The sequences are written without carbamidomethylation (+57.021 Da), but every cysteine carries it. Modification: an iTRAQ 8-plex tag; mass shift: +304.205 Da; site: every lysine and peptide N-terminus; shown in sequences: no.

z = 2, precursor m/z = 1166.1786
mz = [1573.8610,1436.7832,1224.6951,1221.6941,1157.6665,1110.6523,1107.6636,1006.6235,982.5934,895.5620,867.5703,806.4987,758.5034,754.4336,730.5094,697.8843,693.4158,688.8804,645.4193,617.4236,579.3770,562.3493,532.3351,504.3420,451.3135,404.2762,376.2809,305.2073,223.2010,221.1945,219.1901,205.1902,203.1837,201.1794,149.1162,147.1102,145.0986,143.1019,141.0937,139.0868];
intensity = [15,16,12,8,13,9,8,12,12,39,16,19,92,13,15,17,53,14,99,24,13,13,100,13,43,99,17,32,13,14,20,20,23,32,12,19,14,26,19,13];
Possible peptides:
* VQLLHSQNTSLINQK - 0.99
Modified residues: only the fixed ones
Molecular formula: C88[13C]14H175N29[15N]2O30
Backbone bonds with an ion: 13 of 14
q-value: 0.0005
Observed mass: 2330.343 Da
Order taken from the database: S10-L11
Assignments:
m/z 451.3135: y1
m/z 579.3770: y2
m/z 693.4158: y3
m/z 806.4987: y4
m/z 1006.6235: y6
m/z 1107.6636: y7
m/z 1221.6941: y8
m/z 1436.7832: y10
m/z 1573.8610: y11
m/z 404.2762: b1
m/z 532.3351: b2
m/z 645.4193: b3
m/z 758.5034: b4
m/z 895.5620: b5
m/z 982.5934: b6
m/z 1110.6523: b7
m/z 1224.6951: b8
m/z 562.3493: y2-17
m/z 697.8843: b10-18^2
m/z 754.4336: b11-18^2
m/z 376.2809: a1
m/z 504.3420: a2
m/z 617.4236: a3
m/z 730.5094: a4
m/z 867.5703: a5
m/z 1157.6665: parent-17^2

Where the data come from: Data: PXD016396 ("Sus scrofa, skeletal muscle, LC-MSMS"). organism=Sus scrofa domesticus. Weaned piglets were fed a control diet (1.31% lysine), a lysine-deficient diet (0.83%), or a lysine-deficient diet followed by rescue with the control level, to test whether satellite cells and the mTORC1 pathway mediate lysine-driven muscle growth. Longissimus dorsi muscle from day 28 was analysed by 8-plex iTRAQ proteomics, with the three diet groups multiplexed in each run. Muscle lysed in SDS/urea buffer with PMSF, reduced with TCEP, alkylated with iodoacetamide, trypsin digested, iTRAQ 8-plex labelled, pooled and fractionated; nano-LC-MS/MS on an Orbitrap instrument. Sample details: run type: fraction series; strain: Duroc x Landrace x Large White crossbred; material: longissimus dorsi skeletal muscle; multiplexed diets: control (1.31% lysine), lysine deficiency (0.83% lysine), lysine rescue, pooled reference; fraction: 10. Digest: trypsin. Fragmentation was carried out by HCD, with Orbitrap Fusion as the instrument.